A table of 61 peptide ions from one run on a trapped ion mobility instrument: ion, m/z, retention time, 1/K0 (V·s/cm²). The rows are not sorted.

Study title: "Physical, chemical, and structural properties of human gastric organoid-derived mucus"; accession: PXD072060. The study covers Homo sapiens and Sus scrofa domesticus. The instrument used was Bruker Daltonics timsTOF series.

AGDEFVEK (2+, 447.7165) RT 10.5 min; 1/K0 = 0.738
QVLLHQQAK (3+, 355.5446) RT 8.7 min; 1/K0 = 0.712
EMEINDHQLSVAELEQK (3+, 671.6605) RT 38.9 min; 1/K0 = 0.830
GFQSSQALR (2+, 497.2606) RT 14.3 min; 1/K0 = 0.802
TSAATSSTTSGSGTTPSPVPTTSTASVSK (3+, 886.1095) RT 23.1 min; 1/K0 = 0.970
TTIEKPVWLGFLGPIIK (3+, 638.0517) RT 72.1 min; 1/K0 = 0.832
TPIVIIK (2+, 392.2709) RT 26.5 min; 1/K0 = 0.756
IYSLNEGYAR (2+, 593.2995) RT 24.5 min; 1/K0 = 0.878
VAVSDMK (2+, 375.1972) RT 9.4 min; 1/K0 = 0.710
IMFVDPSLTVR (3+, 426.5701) RT 45.4 min; 1/K0 = 0.756
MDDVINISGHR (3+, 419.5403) RT 25.0 min; 1/K0 = 0.712
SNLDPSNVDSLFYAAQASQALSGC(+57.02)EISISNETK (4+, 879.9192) RT 62.8 min; 1/K0 = 1.047
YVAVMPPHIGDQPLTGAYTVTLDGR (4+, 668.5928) RT 53.2 min; 1/K0 = 0.910
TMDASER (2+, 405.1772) RT 2.5 min; 1/K0 = 0.751
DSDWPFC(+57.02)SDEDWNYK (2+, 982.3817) RT 47.5 min; 1/K0 = 1.082
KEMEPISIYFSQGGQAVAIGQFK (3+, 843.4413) RT 56.8 min; 1/K0 = 0.907
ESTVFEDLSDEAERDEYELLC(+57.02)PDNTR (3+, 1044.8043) RT 66.5 min; 1/K0 = 1.023
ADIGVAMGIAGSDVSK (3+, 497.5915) RT 35.4 min; 1/K0 = 0.809
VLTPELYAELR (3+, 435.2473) RT 42.3 min; 1/K0 = 0.727
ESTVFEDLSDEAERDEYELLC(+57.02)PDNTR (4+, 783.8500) RT 66.4 min; 1/K0 = 0.923
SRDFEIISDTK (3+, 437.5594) RT 24.8 min; 1/K0 = 0.694
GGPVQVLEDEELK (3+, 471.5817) RT 38.2 min; 1/K0 = 0.713
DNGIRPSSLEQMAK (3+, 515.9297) RT 28.7 min; 1/K0 = 0.749
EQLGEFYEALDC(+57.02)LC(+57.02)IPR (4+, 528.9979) RT 63.5 min; 1/K0 = 0.780
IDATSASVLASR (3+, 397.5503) RT 24.6 min; 1/K0 = 0.725
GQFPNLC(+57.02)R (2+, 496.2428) RT 23.7 min; 1/K0 = 0.795
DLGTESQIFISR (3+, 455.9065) RT 36.7 min; 1/K0 = 0.739
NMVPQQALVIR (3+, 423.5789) RT 34.7 min; 1/K0 = 0.715
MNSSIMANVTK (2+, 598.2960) RT 24.6 min; 1/K0 = 0.869
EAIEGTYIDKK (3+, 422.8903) RT 17.6 min; 1/K0 = 0.720
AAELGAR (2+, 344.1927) RT 3.9 min; 1/K0 = 0.683
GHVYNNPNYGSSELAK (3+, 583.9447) RT 19.8 min; 1/K0 = 0.741
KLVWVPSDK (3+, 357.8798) RT 25.7 min; 1/K0 = 0.707
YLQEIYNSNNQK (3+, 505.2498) RT 21.8 min; 1/K0 = 0.777
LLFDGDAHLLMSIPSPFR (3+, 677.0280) RT 71.5 min; 1/K0 = 0.831
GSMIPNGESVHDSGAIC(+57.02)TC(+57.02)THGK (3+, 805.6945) RT 26.2 min; 1/K0 = 0.950
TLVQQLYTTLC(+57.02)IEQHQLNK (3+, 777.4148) RT 67.9 min; 1/K0 = 0.957
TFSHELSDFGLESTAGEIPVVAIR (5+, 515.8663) RT 61.2 min; 1/K0 = 0.821
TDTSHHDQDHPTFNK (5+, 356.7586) RT 8.5 min; 1/K0 = 0.684
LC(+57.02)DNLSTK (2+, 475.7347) RT 11.5 min; 1/K0 = 0.792
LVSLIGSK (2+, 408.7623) RT 24.4 min; 1/K0 = 0.736
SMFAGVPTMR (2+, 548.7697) RT 35.3 min; 1/K0 = 0.819
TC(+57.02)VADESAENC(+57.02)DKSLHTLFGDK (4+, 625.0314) RT 35.8 min; 1/K0 = 0.852
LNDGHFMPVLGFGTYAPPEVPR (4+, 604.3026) RT 59.0 min; 1/K0 = 0.859
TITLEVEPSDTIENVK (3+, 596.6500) RT 40.8 min; 1/K0 = 0.866
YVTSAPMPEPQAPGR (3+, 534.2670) RT 27.1 min; 1/K0 = 0.775
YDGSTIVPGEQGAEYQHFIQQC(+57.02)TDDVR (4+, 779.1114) RT 46.6 min; 1/K0 = 0.907
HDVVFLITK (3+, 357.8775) RT 32.7 min; 1/K0 = 0.660
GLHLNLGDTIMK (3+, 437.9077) RT 40.7 min; 1/K0 = 0.708
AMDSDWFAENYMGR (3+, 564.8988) RT 45.2 min; 1/K0 = 0.822
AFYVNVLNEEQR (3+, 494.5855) RT 38.5 min; 1/K0 = 0.757
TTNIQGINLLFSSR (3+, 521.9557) RT 50.3 min; 1/K0 = 0.789
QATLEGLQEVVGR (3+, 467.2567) RT 38.8 min; 1/K0 = 0.734
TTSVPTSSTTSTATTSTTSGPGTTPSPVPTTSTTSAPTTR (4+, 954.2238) RT 29.6 min; 1/K0 = 1.022
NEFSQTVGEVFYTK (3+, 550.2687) RT 46.2 min; 1/K0 = 0.791
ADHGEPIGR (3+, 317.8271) RT 4.6 min; 1/K0 = 0.678
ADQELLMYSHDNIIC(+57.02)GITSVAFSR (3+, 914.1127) RT 67.6 min; 1/K0 = 0.926
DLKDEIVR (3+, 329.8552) RT 21.6 min; 1/K0 = 0.675
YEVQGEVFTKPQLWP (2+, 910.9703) RT 51.4 min; 1/K0 = 1.076
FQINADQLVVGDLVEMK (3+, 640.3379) RT 61.3 min; 1/K0 = 0.899
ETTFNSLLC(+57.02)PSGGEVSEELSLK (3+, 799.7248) RT 54.6 min; 1/K0 = 1.007